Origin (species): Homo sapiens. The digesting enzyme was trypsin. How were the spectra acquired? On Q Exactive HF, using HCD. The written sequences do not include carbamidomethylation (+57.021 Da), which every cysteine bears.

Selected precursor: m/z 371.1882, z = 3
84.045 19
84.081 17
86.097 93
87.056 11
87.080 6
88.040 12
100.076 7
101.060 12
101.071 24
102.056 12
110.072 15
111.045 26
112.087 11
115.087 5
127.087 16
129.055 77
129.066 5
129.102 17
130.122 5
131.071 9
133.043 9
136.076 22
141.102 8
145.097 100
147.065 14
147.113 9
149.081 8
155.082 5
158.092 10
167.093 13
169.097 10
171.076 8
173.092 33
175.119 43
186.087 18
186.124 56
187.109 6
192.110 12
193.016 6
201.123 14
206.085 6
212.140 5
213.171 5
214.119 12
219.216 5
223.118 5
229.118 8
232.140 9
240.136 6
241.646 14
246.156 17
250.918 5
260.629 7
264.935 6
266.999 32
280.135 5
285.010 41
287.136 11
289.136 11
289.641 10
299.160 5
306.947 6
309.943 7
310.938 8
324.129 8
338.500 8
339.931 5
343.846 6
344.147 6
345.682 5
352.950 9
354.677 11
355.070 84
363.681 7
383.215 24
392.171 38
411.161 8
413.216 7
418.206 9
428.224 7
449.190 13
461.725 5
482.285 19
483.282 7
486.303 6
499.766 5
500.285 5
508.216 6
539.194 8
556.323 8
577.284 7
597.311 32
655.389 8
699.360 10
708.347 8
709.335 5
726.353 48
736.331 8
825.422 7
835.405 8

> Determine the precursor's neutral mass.
That works out to 1110.543 Da: (m/z − 1.00728) × 3.

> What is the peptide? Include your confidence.
TANVEDVHAR
Reliability: 0.99

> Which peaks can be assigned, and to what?
mz,ion
175.119,y1
246.156,y2
383.215,y3
192.110,y3^2
482.285,y4
241.646,y4^2
597.311,y5
299.160,y5^2
726.353,y6
363.681,y6^2
825.422,y7
413.216,y7^2
173.092,b2
287.136,b3
158.092,y1-NH3
708.347,y6-H2O
354.677,y6-H2O^2
461.725,y8-NH3^2
155.082,b2-H2O
145.097,a2
344.147,internal-VED
84.045,immonium E-H2O
87.056,immonium N
88.040,immonium D
102.056,immonium E
110.072,immonium H
112.087,immonium R-NH3

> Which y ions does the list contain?
y1, y2, y3, y4, y5, y6 and y7.

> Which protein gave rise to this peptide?
17S U2 SnRNP complex component HTATSF1 (HTATSF1, O43719), residues 86 to 95.